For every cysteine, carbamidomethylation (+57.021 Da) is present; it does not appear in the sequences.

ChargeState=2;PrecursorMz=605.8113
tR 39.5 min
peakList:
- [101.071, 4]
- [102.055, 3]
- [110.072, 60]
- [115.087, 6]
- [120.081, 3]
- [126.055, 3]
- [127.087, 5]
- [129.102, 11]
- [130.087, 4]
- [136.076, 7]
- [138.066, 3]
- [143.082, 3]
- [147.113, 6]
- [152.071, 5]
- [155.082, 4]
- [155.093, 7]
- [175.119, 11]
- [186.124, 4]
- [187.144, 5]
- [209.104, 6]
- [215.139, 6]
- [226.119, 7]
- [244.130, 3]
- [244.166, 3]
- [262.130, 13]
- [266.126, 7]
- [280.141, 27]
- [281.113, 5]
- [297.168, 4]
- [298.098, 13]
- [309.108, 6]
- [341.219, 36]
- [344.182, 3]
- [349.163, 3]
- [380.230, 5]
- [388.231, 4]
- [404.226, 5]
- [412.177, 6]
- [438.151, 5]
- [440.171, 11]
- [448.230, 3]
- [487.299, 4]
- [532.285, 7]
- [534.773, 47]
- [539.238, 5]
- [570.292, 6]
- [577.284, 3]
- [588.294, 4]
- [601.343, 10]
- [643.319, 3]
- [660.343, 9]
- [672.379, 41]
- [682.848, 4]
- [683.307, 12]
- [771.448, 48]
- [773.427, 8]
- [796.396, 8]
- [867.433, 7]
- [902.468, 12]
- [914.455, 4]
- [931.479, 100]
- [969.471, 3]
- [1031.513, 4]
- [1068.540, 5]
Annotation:
y1	175.119
y3	388.231
y4	487.299
y5	601.343
y6	672.379
y7	771.448
y8	931.479
y9	1068.540
y9(2+)	534.773
y10(2+)	570.292
b2	143.082
b3	280.141
b4	440.171
b5	539.238
y8-NH3	914.455
b3-H2O	262.130
a2	115.087
a4	412.177
internal AH	209.104
internal HC	298.098
H immonium	110.072
Rank 1: AAHCVANVNVR [high, 99%]
Modifications: only the fixed ones; Formula: C49H83N19O15S; Intensity explained: 62%; Bond coverage: 9 of 10; Protein: Neutrophil elastase (ELANE, P08246); Residues: 68-78; Measured neutral mass: 1209.608 Da

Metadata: The sample analysed here came from Homo sapiens. Sample conditions: material: stimulated saliva; extract: LysC and trypsin digest; method: nano-LC C18 reversed phase, Q Exactive HF, top12 DDA HCD. MS2 fragmentation method: HCD.